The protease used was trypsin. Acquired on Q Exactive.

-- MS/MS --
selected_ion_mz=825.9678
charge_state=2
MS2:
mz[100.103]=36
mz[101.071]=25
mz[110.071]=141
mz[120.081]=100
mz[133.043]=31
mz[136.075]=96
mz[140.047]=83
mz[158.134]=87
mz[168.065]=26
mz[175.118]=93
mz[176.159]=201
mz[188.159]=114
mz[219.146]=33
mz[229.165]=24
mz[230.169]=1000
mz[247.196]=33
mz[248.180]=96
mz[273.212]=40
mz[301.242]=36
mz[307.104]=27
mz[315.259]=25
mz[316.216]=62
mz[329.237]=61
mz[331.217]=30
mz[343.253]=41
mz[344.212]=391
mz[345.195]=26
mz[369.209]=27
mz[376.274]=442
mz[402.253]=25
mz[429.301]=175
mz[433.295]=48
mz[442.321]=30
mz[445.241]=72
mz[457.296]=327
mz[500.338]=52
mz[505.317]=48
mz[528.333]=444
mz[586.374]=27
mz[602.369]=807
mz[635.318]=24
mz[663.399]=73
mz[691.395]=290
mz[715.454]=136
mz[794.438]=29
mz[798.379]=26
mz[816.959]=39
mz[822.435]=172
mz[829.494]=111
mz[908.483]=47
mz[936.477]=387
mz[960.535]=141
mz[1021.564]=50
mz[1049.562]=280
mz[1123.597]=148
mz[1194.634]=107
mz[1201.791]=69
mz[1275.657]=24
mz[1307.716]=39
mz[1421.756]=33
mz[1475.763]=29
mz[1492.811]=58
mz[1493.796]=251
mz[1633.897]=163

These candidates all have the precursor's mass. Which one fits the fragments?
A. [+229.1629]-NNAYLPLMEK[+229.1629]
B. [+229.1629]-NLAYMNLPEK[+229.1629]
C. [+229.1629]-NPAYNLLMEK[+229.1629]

Answer: B

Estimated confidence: 99%
Peaks accounted for: 136.075 is imm Y, 230.169 is cleaved tag, 316.216 is a1, 344.212 is b1, 376.274 is y1, 429.301 is a2, 457.296 is b2, 500.338 is a3, 505.317 is y2, 528.333 is b3, 602.369 is y3, 663.399 is a4, 691.395 is b4, 715.454 is y4, 794.438 is a5, 816.959 is precursor-H2O^2, 822.435 is b5, 829.494 is y5, 908.483 is a6, 936.477 is b6, 960.535 is y6, 1021.564 is a7, 1049.562 is b7, 1123.597 is y7, 1194.634 is y8, 1275.657 is b9, 1307.716 is y9